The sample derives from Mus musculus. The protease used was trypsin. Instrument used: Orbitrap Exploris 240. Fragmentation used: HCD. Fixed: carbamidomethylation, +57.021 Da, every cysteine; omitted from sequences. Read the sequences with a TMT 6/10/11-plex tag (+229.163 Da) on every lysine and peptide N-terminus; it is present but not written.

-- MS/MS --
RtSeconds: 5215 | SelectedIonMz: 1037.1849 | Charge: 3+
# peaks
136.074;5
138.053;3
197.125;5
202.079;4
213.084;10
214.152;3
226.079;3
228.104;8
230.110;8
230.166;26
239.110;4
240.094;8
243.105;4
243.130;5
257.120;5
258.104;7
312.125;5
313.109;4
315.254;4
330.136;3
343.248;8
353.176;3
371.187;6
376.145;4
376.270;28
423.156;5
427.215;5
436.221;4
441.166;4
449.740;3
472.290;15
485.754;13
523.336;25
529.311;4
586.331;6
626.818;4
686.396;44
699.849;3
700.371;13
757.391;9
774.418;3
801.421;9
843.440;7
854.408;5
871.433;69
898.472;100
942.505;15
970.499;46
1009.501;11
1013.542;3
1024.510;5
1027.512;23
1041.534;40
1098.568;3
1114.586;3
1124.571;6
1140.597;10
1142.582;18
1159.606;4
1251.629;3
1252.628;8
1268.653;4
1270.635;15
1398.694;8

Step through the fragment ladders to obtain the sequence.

The precursor sits at m/z 1037.1849 with charge 3+, so the neutral mass is 3108.533 Da.

y ladder from the C-terminus, baseline water + proton = 19.018:
y1 376.270: +357.252 = K(+229.16)
y2 523.336: +147.066 = F
y3 686.396: +163.060 = Y
y4 801.421: +115.025 = D
y5 898.472: +97.051 = P
y6 1027.512: +129.040 = E
y7 1140.597: +113.085 = L/I
y8 1268.653: +128.056 = Q
How far from the last y ion to MH+? 1840.89 = a gap, left open

Start at 1.007 (a proton) and follow the b series from the N-terminus:
b1 343.248: +342.241 = L/I with the terminal +229.16
b2 472.290: +129.042 = E
b3 529.311: +57.021 = G
b4 586.331: +57.020 = G
b5 700.371: +114.040 = N
b6 757.391: +57.020 = G
b7 871.433: +114.042 = N
b8 970.499: +99.066 = V
b9 1041.534: +71.035 = A
b10 1142.582: +101.048 = T
b11 1270.635: +128.053 = Q
b12 1398.694: +128.059 = Q

From b 1398.694, y 1268.653 and the neutral mass: 443.20 = a gap, left open

Combined: LEGGNGNVATQQ[gap 443.20]QLEPDYFK. These steps give only the mass of each gap. Each L may be isoleucine.

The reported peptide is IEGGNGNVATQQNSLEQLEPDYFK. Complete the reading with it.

443.20 Da is NSLE, whose residues add up to 443.202.
Calculated mass 3108.577 Da; observed 3108.533 Da.

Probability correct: 99%
Explained peaks:
y5: 898.472
b7: 871.433
b8: 970.499
y3: 686.396
b9: 1041.534
y1: 376.270
cleaved tag: 230.166
y2: 523.336
y6: 1027.512
b10: 1142.582
b2: 472.290
b11: 1270.635
a8: 942.505
b5: 700.371
y6-H2O: 1009.501
y7: 1140.597
int PD: 213.084
b6: 757.391
y4: 801.421
b11-H2O: 1252.628
b12: 1398.694
b1: 343.248
int TQ: 230.110
int EQ-H2O: 240.094
a7: 843.440
int EQ: 258.104
b4: 586.331
b10-H2O: 1124.571
int LEQ: 371.187
int QNS-H2O: 312.125
b9-NH3: 1024.510
b7-NH3: 854.408
int LE: 243.130
immonium Y: 136.074
int QQ: 257.120
b3: 529.311
int PDY: 376.145
int NS: 202.079
y8: 1268.653
a1: 315.254
int QN: 243.105
y8-NH3: 1251.629
a10: 1114.586
int LEQ-H2O: 353.176
int QNS: 330.136
y5++: 449.740
a9: 1013.542